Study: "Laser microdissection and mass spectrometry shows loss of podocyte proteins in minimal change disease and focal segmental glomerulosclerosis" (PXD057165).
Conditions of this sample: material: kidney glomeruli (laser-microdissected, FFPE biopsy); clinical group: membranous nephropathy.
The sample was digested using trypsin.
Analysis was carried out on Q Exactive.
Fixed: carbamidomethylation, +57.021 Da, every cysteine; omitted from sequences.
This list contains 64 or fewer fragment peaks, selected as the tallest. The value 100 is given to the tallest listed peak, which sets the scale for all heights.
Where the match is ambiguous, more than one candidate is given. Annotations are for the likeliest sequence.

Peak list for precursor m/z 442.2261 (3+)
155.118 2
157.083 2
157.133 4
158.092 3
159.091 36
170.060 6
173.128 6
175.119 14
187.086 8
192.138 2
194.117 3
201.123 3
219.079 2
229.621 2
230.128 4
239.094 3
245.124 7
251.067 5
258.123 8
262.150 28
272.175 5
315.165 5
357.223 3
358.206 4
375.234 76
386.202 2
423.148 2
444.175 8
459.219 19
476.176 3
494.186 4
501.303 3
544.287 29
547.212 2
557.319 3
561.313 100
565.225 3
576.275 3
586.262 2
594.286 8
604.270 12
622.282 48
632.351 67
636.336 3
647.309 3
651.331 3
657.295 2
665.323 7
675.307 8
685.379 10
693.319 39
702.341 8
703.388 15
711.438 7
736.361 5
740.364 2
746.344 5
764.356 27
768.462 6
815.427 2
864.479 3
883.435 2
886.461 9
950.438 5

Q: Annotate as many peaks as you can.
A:
- 175.119: y1 +R
- 262.150: y2 +S
- 375.234: y3 +L
- 561.313: y4 +W
- 632.351: y5 +A
- 703.388: y6 +A
- 315.165: b3 +KAD
- 459.219: b5 +GS
- 622.282: b6 +Y
- 693.319: b7 +A
- 764.356: b8 +A
- 950.438: b9 +W
- 158.092: y1-NH3
- 245.124: y2-NH3
- 357.223: y3-H2O
- 358.206: y3-NH3
- 544.287: y4-NH3
- 685.379: y6-H2O
- 604.270: b6-H2O
- 675.307: b7-H2O
- 746.344: b8-H2O
- 594.286: a6
- 665.323: a7
- 736.361: a8
- 173.128: int(LS-CO)
- 201.123: int(LS)
- 230.128: int(AW-CO)
- 258.123: int(AW)
- 423.148: int(DGSY)
- 159.091: immonium W

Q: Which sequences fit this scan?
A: KADGSYAAWLSR
Confidence: almost certain, 99%
Also possible: none

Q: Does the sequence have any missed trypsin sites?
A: Missed cleavages: 1; C-terminal to K1.

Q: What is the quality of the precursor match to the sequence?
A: The theoretical m/z is 442.2263, which gives an error of -0.5 ppm.